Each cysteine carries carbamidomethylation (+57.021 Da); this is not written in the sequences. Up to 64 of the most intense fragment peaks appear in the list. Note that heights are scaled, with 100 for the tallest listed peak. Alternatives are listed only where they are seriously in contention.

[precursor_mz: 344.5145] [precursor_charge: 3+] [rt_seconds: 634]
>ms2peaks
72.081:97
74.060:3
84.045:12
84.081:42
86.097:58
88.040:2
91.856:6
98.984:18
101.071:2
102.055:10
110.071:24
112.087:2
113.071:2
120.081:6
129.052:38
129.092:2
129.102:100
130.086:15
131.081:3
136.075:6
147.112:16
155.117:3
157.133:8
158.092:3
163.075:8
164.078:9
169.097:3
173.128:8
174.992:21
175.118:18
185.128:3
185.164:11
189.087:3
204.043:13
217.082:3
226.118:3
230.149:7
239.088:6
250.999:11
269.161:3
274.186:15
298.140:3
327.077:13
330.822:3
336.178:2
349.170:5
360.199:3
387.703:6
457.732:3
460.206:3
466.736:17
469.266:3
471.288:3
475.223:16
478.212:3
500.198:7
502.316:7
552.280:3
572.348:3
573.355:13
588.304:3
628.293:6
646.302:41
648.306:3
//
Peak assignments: y1 +K at 147.112, y1 2+ at 74.060, y3 +SD at 349.170, y4 +E at 478.212, y6 +PA at 646.302, y7 2+ +K at 387.703, y9 2+ +GT at 466.736, y1-NH3 at 130.086, y4-H2O at 460.206, y6-H2O at 628.293, y9-H2O 2+ at 457.732, a2 at 129.102, a3 at 230.149, internal PA at 169.097, internal ES-CO at 189.087, internal ES at 217.082, internal PAE at 298.140, internal PAESD at 500.198, V immonium at 72.081, E-H2O immonium at 84.045, K-NH3 immonium at 84.081, D immonium at 88.040, E immonium at 102.055
Potential peptides:
#1 VGTKPAESDK: 90%
Chemical formula: C43H74N12O17 | Error: -7.6 ppm | Bonds covered: 6 of 9 | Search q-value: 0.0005 | From protein: Eukaryotic peptide chain release factor GTP-binding subunit (SUP35, P05453) | Taxon: Saccharomyces cerevisiae | Neutral mass: 1030.522 Da | Residues the ladder does not order: G2-T3, P5-A6, S8-D9

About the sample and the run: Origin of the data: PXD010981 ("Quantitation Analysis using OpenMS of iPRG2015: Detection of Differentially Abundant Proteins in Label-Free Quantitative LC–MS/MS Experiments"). Sample source (organism): Saccharomyces cerevisiae. Recorded for this sample: strain: S288c (ATCC 204508); material: tryptic digest of whole cells with spiked-in protein digests; spike-in mixture: sample 1. Proteins were proteolysed with trypsin. Acquisition details: instrument Q Exactive, fragmentation HCD.